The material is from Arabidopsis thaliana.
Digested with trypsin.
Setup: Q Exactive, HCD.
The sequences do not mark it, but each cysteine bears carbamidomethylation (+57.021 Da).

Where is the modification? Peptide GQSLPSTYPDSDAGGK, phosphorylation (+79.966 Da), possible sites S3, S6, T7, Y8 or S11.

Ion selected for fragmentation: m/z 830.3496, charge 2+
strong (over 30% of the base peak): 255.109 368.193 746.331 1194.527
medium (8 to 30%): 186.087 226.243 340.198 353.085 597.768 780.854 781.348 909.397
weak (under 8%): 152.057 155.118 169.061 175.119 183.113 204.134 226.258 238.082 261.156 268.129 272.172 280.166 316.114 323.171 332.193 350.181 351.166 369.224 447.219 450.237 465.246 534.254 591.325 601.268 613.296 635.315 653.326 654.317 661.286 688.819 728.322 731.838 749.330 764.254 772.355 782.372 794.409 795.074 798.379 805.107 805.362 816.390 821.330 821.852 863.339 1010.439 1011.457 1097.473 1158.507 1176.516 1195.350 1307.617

The ion evidence from b3+ at 353.085, y12++ at 597.768 and y12+ at 1194.527 matches a modified S3 and not a modification on S6. The modification must be on S3, not on T7, to fit b3+ at 353.085, y12++ at 597.768 and y12+ at 1194.527. Localization to S3 is in line with y12++ at 597.768, y9+ at 909.397 and y12+ at 1194.527; localization to Y8 is not. The location is S3: GQS[+79.9663]LPSTYPDSDAGGK.

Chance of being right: 0.99
Annotated peaks:
204.134 y2+
261.156 y3+
332.193 y4+
447.219 y5+
534.254 y6+
746.331 y8+
909.397 y9+
1010.439 y10+
1097.473 y11+
1194.527 y12+
597.768 y12++
1307.617 y13+
654.317 y13++
186.087 b2+
353.085 b3+
728.322 y8-H2O+
1176.516 y12-H2O+
688.819 y14-H3PO4++
169.061 b2-NH3+
255.109 b3-H3PO4+
368.193 b4-H3PO4+
465.246 b5-H3PO4+
653.326 b7-H3PO4+
816.390 b8-H3PO4+
661.286 int. PSTYPD